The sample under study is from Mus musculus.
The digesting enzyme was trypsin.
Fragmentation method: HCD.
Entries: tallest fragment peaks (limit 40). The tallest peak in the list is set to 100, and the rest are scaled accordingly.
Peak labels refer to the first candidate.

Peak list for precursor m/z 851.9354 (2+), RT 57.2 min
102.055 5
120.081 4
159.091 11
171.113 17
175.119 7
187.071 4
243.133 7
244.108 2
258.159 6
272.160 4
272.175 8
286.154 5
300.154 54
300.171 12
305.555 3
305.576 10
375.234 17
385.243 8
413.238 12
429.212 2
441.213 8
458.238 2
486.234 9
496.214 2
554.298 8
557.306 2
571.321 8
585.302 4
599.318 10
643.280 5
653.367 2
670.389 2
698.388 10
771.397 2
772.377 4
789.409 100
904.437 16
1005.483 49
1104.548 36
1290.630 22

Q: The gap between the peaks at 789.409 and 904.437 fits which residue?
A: Observed 115.028, residue mass 115.027, matched to aspartate (D).

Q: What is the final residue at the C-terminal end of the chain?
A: Arginine, written R.

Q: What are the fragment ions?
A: 175.119 [y(1)]; 375.234 [y(3)]; 789.409 [y(7)]; 904.437 [y(8)]; 1005.483 [y(9)]; 1104.548 [y(10)]; 1290.630 [y(11)]; 171.113 [b(2)]; 300.154 [b(3)]; 413.238 [b(4)]; 599.318 [b(5)]; 698.388 [b(6)]; 771.397 [y(7)-18]; 772.377 [y(7)-17]; 272.160 [a(3)]; 385.243 [a(4)]; 571.321 [a(5)]; 670.389 [a(6)]; 187.071 [GE internal]; 243.133 [EL internal]; 258.159 [WV-28 internal]; 272.175 [LW-28 internal]; 286.154 [WV internal]; 300.171 [LW internal]; 429.212 [ELW internal]; 486.234 [GELW internal]; 102.055 [immonium E]; 159.091 [immonium W]

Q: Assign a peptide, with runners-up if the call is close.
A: LGELWVTDPTTDSLR
Confidence: 99%

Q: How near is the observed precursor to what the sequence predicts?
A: Calculation gives m/z 851.9360, hence an error of -0.7 ppm.

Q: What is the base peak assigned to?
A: Peak m/z 789.409 -> y(7): the last 7 residues (PTTDSLR), charge 1+.

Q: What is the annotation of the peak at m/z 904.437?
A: It is y(8) at m/z 904.437: the last 8 residues (DPTTDSLR), charge 1+.